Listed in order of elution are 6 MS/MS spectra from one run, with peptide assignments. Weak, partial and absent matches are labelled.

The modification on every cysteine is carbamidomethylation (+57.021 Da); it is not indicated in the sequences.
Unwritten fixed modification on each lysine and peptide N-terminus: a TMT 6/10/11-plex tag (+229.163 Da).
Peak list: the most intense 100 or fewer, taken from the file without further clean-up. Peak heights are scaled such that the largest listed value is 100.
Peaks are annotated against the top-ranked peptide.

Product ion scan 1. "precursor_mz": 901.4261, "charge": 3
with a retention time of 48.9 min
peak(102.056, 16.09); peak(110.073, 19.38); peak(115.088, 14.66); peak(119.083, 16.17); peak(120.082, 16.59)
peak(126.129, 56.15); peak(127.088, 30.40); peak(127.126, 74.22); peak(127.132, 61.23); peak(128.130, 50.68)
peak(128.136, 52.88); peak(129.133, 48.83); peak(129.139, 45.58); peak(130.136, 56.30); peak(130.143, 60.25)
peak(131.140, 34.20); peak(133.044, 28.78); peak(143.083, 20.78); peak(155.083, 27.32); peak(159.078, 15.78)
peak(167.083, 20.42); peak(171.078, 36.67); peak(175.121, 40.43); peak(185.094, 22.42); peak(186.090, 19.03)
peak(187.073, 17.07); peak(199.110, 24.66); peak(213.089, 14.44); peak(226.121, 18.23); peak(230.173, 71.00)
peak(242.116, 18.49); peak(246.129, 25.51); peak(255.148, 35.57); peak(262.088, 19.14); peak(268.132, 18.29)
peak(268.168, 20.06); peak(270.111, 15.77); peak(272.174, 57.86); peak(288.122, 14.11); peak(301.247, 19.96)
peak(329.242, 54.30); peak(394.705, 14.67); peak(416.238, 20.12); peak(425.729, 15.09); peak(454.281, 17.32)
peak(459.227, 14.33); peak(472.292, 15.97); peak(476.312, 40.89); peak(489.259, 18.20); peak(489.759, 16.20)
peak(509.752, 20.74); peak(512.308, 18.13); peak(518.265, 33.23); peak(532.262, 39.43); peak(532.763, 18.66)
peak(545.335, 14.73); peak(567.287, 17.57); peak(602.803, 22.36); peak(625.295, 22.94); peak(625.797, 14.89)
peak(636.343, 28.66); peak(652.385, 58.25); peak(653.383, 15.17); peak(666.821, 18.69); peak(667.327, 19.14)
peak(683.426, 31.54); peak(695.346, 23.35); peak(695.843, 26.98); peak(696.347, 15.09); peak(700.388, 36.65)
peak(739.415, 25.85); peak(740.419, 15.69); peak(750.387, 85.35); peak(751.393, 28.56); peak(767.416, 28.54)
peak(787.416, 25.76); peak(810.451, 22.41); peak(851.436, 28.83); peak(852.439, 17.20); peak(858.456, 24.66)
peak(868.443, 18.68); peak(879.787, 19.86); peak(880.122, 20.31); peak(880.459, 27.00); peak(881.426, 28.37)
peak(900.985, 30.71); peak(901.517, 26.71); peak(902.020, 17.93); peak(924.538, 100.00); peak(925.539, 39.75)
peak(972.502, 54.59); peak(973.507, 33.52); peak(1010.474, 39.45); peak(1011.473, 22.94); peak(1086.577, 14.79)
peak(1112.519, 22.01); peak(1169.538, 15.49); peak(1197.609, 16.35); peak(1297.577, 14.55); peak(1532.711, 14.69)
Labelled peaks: none made
Candidate: unassigned

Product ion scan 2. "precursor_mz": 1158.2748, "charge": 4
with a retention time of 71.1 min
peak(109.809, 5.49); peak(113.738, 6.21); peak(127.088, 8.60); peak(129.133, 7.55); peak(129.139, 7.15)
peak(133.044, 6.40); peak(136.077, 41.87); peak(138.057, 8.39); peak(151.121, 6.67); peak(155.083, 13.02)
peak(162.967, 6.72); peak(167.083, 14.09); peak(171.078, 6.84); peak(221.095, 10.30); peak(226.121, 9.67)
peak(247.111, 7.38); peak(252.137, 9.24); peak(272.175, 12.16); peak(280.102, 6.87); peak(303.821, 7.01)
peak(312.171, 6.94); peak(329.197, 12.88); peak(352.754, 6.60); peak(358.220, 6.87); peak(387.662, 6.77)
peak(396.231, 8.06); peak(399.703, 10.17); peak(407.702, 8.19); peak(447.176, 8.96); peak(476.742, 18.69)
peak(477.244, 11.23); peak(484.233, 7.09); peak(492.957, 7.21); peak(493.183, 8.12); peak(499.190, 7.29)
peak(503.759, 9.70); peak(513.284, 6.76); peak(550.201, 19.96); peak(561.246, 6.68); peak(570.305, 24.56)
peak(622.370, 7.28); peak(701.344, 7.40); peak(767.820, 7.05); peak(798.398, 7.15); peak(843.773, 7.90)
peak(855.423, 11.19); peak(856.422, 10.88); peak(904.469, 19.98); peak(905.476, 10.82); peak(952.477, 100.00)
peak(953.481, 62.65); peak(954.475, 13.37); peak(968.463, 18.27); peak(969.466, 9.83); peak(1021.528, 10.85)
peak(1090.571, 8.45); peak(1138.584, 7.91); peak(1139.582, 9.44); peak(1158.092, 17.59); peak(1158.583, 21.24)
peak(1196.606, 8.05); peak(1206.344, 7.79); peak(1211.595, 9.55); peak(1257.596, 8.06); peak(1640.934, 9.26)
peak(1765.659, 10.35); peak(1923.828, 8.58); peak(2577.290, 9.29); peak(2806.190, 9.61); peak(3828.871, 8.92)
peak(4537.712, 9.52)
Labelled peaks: none made
Candidate: none found

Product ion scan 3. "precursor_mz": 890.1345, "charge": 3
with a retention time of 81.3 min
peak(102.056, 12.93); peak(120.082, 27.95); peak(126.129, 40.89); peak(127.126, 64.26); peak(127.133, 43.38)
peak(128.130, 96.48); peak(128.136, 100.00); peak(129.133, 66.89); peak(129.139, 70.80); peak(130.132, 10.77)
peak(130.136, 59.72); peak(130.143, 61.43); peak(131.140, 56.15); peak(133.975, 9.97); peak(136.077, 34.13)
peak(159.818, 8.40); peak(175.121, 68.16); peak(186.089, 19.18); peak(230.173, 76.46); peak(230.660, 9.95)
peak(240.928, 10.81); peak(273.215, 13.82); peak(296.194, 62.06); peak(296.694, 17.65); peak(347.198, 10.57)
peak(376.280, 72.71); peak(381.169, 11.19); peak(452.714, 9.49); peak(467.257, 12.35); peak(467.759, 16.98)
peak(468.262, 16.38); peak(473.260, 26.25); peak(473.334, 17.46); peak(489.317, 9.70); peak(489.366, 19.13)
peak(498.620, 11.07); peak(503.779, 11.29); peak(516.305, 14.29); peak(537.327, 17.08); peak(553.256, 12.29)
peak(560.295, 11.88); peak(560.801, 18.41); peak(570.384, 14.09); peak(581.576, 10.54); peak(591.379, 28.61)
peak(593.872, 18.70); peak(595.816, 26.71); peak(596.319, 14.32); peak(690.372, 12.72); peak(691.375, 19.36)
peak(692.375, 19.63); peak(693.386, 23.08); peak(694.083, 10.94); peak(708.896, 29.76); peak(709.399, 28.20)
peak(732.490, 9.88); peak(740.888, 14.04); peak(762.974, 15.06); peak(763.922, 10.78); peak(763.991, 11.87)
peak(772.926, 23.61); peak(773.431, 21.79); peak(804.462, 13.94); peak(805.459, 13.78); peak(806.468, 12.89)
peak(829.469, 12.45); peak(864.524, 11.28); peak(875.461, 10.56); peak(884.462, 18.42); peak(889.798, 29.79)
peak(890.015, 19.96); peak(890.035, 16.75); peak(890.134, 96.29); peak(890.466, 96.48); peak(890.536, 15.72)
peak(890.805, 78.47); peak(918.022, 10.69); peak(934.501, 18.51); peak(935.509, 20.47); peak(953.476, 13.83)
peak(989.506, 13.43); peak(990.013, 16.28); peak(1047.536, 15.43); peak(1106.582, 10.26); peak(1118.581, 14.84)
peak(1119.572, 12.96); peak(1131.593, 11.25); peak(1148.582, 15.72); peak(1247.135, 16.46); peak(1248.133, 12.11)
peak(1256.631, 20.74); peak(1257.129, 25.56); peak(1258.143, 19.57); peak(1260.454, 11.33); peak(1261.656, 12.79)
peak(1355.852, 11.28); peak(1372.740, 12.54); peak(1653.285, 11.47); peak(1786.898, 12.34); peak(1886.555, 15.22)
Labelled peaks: none made
Candidate: unassigned

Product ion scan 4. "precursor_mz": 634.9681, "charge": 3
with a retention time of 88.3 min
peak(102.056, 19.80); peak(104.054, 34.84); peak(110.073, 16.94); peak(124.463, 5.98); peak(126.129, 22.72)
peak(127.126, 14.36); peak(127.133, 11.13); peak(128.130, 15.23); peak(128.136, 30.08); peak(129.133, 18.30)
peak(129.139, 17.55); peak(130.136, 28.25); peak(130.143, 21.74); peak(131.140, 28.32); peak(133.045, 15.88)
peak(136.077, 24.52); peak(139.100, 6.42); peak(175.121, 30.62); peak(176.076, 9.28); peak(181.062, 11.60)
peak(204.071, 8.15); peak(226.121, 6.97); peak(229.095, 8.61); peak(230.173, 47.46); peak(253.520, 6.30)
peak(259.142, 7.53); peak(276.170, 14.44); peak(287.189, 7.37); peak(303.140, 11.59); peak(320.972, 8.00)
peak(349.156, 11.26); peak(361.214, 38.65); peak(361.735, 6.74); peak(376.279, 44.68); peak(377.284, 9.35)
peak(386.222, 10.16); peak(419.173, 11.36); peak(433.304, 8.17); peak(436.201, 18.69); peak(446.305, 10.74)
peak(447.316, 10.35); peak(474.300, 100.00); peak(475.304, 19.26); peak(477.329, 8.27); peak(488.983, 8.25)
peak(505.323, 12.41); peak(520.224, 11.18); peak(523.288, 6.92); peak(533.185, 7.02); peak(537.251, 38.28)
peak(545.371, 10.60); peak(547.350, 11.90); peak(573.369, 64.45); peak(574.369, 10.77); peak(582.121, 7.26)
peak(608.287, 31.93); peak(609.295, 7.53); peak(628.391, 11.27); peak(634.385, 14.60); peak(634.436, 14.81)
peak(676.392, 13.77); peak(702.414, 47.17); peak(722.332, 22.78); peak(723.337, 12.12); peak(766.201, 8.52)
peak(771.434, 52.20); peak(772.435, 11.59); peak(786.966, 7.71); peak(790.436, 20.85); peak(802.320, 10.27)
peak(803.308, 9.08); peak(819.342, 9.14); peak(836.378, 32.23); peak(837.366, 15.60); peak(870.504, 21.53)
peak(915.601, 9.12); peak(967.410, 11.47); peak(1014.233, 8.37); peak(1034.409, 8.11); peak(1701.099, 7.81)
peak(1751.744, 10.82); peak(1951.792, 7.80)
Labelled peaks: none made
Candidate: unknown

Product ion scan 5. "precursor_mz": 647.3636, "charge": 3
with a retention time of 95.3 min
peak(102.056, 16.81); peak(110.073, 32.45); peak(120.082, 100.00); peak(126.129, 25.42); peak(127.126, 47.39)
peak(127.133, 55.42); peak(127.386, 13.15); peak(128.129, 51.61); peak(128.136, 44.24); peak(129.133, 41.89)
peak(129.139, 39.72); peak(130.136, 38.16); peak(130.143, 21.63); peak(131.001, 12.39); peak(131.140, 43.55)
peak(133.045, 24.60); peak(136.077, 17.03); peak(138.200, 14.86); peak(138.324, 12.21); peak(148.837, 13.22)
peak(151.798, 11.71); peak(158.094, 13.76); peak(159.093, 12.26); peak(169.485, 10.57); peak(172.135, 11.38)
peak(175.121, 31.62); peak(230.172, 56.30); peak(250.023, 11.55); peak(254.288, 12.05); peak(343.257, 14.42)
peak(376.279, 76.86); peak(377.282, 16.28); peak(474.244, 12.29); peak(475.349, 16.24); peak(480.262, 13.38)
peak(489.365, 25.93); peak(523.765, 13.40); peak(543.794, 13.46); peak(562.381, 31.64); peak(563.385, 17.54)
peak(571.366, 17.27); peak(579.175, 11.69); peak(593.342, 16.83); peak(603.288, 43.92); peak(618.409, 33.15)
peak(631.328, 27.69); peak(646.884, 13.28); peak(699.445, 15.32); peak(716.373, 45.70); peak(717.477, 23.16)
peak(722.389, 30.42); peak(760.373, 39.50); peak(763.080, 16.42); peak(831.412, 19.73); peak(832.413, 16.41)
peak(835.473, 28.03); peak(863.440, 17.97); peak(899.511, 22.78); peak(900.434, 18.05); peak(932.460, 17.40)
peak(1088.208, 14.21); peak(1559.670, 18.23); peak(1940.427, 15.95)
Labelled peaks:
y1 +K	376.279
y2 +L	489.365
y3 +E	618.409
y4 +V	717.477
b2 +DE	474.244
b3 +E	603.288
b4 +L	716.373
b5 +F	863.440
imm. E	102.056
imm. F	120.082
imm. C(cam)	133.045
tag ion	230.172
reporter	126.129
reporter	127.126
reporter	127.133
reporter	128.129
reporter	128.136
reporter	129.133
reporter	129.139
reporter	130.136
reporter	130.143
reporter	131.140
y1 iso1	377.282
Candidate: DEELFCTVVELK
Match probability: 90%
Alternatives: none close
Another precursor seems to contribute: GAGTDEACLIEIFASR, charge 3, m/z 647.00; its peaks: y1 175.121, y4 480.262, y5 593.342, b5 631.328, y6 722.389, b6 760.373, b7 831.412, y7 835.473

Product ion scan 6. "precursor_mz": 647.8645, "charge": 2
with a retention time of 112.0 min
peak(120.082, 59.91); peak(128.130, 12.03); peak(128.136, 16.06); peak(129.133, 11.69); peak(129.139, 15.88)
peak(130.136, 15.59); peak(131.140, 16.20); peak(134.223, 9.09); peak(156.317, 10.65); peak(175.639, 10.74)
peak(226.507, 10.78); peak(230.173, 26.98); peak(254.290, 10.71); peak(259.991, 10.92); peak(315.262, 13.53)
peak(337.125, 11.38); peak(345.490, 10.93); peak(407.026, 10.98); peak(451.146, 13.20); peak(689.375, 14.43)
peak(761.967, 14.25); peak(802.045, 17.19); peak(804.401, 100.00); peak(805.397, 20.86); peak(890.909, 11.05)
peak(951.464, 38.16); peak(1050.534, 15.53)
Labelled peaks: none made
Candidate: no peptide assigned

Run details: Skin proteins extracted, FASP trypsin digestion, TMT 10-plex labelling, basic pH reversed-phase stage-tip fractionation into 12 fractions, LC-MS/MS on Q Exactive. Sample conditions: organism: Mus musculus; material: skin; treatment: vehicle (propylene glycol, ethanol, water); time: 1 week; fraction: 4. The sample was digested using trypsin. The instrument was Q Exactive, and the fragmentation method was HCD.